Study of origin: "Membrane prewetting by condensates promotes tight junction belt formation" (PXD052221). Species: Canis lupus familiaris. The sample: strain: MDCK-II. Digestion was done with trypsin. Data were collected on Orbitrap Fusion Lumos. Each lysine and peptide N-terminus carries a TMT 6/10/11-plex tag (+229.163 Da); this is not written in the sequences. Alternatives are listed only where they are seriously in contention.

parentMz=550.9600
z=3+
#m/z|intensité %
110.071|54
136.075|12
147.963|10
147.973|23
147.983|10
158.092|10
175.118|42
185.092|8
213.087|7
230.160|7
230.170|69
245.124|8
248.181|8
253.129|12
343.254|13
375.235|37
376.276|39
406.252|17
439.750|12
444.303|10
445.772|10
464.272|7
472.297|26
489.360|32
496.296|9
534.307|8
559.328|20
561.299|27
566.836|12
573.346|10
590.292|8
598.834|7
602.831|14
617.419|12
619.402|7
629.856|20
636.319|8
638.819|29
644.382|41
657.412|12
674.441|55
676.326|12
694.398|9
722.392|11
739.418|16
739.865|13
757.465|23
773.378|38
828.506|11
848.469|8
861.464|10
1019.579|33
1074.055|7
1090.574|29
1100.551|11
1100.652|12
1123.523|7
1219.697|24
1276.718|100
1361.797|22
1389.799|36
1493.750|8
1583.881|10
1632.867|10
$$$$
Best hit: LESYRPDADLSR
Chance of being right: 0.99
Chemical formula: C68[13C]4H116N19[15N]O24
Calculated monoisotopic mass: 1649.8576 Da
Cleavages seen: 9 of 11
Species: Canis lupus
Observed mass: 1649.858 Da
Annotation: {"136.075": "imm. Y", "158.092": "y1-NH3", "175.118": "y1", "230.170": "whole tag", "245.124": "y2-NH3", "343.254": "b1", "375.235": "y3", "439.750": "b5++", "444.303": "a2", "472.297": "b2", "559.328": "b3", "561.299": "y5", "590.292": "y10++", "638.819": "b9++", "676.326": "y6", "694.398": "a4", "722.392": "b4", "773.378": "y7", "861.464": "b5-NH3", "1090.574": "b7"}